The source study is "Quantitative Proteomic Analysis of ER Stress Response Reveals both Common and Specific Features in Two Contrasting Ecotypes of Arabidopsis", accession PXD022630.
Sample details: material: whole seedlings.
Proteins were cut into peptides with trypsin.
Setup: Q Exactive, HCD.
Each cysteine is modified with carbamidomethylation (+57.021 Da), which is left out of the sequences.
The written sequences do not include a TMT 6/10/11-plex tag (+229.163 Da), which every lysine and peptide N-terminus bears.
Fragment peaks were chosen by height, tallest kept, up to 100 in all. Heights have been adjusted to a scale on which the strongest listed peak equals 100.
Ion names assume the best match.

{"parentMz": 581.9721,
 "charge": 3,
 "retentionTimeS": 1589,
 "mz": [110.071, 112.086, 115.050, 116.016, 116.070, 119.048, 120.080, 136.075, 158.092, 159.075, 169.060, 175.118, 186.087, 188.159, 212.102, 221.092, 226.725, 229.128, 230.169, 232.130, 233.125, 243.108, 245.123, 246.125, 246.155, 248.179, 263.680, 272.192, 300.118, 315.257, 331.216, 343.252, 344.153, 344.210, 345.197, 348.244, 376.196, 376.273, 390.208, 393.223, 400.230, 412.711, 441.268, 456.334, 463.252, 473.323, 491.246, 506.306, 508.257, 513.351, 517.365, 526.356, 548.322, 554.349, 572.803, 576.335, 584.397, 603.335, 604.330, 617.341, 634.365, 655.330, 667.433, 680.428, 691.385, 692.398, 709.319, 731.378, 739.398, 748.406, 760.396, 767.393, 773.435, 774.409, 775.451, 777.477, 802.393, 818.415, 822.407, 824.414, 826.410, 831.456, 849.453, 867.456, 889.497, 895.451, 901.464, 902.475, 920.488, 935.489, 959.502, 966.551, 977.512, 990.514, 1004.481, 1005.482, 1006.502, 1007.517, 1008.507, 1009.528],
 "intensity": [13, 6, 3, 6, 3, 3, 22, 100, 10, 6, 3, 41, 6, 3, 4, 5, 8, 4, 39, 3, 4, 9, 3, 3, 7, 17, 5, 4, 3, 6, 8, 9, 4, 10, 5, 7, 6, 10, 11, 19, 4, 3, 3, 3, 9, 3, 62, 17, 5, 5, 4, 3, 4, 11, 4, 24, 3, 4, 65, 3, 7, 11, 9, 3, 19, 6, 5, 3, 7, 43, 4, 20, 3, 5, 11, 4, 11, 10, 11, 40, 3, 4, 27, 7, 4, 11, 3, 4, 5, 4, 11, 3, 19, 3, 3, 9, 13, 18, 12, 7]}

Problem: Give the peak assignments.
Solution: 175.12 -> y1 +R | 246.16 -> y2 +A | 393.22 -> y3 +F | 506.31 -> y4 +I | 634.37 -> y5 +Q | 691.39 -> y6 +G | 748.41 -> y7 +G | 849.45 -> y8 +T | 920.49 -> y9 +A | 977.51 -> y10 +G | 331.22 -> b1 +T | 491.25 -> b2 +C | 604.33 -> b3 +L | 767.39 -> b4 +Y | 824.41 -> b5 +G | 895.45 -> b6 +A | 158.09 -> y1-NH3 | 229.13 -> y2-NH3 | 376.20 -> y3-NH3 | 617.34 -> y5-NH3 | 731.38 -> y7-NH3 | 902.48 -> y9-H2O | 959.50 -> y10-H2O | 463.25 -> a2 | 576.34 -> a3 | 739.40 -> a4 | 867.46 -> a6 | 115.05 -> int(GG) | 159.08 -> int(TG) | 186.09 -> int(GQ) | 221.09 -> int(YG) | 243.11 -> int(GGQ) | 344.15 -> int(TGGQ) | 112.09 -> imm(R-NH3) | 120.08 -> imm(F) | 136.08 -> imm(Y) | 230.17 -> whole tag | 692.40 -> y6 13C

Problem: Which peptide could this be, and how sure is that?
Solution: TCLYGATGGQIFAR
P(correct): 0.99

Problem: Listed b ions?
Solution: b1, b2, b3, b4, b5 and b6.

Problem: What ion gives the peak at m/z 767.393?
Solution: That's b4 at m/z 767.393, in other words the first 4 residues (TCLY), charge 1+.